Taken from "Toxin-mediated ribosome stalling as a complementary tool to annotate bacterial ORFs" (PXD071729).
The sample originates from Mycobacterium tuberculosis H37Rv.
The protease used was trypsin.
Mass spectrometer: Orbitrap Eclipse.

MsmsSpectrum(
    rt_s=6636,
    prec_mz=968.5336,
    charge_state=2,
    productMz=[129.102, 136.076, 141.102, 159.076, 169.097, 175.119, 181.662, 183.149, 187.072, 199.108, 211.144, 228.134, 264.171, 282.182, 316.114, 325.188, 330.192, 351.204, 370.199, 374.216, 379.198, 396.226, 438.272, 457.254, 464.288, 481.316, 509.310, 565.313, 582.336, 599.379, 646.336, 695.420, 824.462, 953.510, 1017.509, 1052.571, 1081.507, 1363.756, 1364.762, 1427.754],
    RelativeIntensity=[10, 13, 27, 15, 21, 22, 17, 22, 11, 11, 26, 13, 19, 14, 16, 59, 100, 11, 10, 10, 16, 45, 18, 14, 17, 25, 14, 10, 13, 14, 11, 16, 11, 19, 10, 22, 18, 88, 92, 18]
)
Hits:
#1 APLNLPTLVEELPM(+15.99)VQR, highly likely
Modifications: oxidation on M14
Molecular formula: C86H146N22O26S
Matched intensity: 62%
Backbone bonds with an ion: 7 of 16
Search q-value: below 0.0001
Protein match: Methyltransferase type 12 domain-containing protein (Rv2954c, I6X5U4)
Location: 223-239
Observed mass: 1935.053 Da
Ion assignments: a2 (141.102); b2 (169.097); y1 (175.119); b3-H2O (264.171); b3 (282.182); PLN internal (325.188); b4-NH3 (379.198); b4 (396.226); PLNL internal (438.272); a5 (481.316); b5 (509.310); y5-CH4SO (582.336); y5 (646.336); y6-CH4SO (695.420); y7-CH4SO (824.462); y8-CH4SO (953.510); y8 (1017.509); y9-CH4SO (1052.571); y12-CH4SO (1363.756); y12-CH4SO 13C (1364.762); y12 (1427.754)